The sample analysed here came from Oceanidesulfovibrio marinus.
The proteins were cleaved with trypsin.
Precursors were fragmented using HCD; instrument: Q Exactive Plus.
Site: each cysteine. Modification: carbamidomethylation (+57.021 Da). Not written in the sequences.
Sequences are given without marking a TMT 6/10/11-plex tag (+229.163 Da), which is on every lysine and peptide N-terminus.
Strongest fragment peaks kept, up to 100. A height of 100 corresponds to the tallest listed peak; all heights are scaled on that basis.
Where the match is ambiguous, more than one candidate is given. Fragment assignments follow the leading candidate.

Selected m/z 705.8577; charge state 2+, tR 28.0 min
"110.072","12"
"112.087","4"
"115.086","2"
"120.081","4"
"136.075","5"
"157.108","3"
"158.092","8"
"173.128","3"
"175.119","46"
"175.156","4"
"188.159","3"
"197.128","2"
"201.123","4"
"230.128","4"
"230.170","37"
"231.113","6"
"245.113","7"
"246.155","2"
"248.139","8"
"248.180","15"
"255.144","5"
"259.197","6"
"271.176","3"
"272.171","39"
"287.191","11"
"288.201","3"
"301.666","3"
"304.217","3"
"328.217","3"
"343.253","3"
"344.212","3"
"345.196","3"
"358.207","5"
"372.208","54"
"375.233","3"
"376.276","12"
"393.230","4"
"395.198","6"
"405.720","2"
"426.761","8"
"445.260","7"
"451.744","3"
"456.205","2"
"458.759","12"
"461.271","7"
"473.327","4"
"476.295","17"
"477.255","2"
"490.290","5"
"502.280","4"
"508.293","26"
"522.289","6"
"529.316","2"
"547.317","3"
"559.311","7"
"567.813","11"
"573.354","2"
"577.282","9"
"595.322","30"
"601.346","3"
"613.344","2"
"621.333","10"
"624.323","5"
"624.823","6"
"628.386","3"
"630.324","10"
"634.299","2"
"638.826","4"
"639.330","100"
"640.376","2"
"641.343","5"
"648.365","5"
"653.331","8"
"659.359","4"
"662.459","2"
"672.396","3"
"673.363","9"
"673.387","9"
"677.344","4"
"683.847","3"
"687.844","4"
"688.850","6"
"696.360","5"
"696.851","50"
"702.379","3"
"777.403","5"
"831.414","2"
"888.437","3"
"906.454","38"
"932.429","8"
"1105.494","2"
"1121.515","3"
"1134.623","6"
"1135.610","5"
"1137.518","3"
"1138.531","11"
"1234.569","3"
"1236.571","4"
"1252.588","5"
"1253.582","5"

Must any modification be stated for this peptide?
Yes, record dioxidation on W2.

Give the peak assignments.
ion	m/z
y1	175.119
y2	288.201
y3	375.233
y5	547.317
y6	648.365
y7	777.403
y8	906.454
b1	287.191
b3	634.299
b9	1236.571
y1-H2O	157.108
y1-NH3	158.092
y2-NH3	271.176
y3-NH3	358.207
y5-H2O	529.316
y8-H2O	888.437
b8-H2O	1105.494
a1	259.197
a2	477.255
precursor-H2O++	696.851
R-NH3 immonium	112.087
intact tag	230.170

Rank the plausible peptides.
GW[+31.9898]EETTASLR [90%]

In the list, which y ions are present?
y1, y2, y3, y5, y6, y7 and y8.

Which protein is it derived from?
5-methyltetrahydropteroyltriglutamate--homocysteine methyltransferase (metE, A0ABX6NJU3), residues 738 to 747.

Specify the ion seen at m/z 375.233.
The peak at m/z 375.233 belongs to y3, i.e. the last 3 residues (SLR), charge 1+.

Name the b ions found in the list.
b1, b3 and b9.